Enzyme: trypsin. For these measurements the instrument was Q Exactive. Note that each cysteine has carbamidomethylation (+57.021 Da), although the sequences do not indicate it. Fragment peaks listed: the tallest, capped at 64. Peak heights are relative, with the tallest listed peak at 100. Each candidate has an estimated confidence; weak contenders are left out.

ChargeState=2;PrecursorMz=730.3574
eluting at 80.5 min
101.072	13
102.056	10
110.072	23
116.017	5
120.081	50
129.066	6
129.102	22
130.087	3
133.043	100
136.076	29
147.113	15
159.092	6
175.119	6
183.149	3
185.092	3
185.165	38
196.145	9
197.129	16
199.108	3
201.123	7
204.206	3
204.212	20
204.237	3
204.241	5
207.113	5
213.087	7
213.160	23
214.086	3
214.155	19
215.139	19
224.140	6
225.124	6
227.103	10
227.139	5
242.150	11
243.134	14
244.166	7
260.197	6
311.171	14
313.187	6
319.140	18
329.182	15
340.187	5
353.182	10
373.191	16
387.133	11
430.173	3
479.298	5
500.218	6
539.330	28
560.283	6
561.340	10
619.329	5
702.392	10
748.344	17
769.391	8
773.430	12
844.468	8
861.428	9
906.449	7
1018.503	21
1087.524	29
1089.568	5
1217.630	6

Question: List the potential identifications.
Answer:
- VLCPELGMLQHY | 99%

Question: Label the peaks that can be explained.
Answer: {"Imm-Q": 101.07, "Imm-E": 102.06, "Imm-H": 110.07, "Imm-C(cam)": 133.04, "Imm-Y": 136.08, "a2": 185.17, "b2": 213.16, "y2": 319.14, "internal PEL": 340.19, "b3": 373.19, "internal CPE": 387.13, "y3-NH3": 430.17, "internal LCPE": 500.22, "y4": 560.28, "y6": 748.34, "b7": 769.39, "y7": 861.43, "y9": 1087.52}

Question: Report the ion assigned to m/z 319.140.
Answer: The ion at m/z 319.140 is y2, corresponding to the last 2 residues (HY), charge 1+.

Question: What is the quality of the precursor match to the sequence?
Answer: Theoretical m/z = 730.3572, thus error = +0.2 ppm.

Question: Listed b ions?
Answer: b2, b3 and b7.